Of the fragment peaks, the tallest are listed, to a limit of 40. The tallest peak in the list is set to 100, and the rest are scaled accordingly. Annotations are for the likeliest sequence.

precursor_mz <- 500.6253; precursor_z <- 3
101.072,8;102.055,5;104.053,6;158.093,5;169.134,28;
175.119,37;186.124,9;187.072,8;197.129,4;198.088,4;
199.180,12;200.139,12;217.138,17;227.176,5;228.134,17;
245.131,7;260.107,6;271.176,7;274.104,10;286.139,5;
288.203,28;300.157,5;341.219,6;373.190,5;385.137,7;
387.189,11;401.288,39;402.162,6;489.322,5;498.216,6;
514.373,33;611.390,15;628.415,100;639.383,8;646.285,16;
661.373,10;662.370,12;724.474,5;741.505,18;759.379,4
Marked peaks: y5 at 628.42 | y3 at 401.29 | y1 at 175.12 | y4 at 514.37 | y2 at 288.20 | y6 at 741.51 | a2 at 217.14 | IN internal at 228.13 | b6 at 646.29 | y5-NH3 at 611.39 | IN-CO internal at 200.14 | II-CO internal at 199.18 | SGEI internal at 387.19 | SGE internal at 274.10 | immonium Q at 101.07 | GE internal at 187.07 | y2-NH3 at 271.18 | b2 at 245.13 | IIN internal at 341.22 | immonium M at 104.05 | QSGE internal at 402.16 | MQ internal at 260.11 | immonium E at 102.06 | II internal at 227.18 | b3 at 373.19 | y6-NH3 at 724.47 | GEI internal at 300.16 | y1-NH3 at 158.09 | b7 at 759.38
Rank 1: LMQSGEIINLILR
P(correct): 60%
Close rivals: LMQSGEIINLIIR (confidence 40%)
Mass alone cannot separate the I and L versions.

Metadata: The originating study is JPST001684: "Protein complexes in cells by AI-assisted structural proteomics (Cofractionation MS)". The sample was prepared from Bacillus subtilis subsp. subtilis str. 168. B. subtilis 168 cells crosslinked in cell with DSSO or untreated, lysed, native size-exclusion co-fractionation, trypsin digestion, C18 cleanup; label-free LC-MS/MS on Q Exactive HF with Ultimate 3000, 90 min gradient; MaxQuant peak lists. The sample: strain: 168. enzyme=trypsin.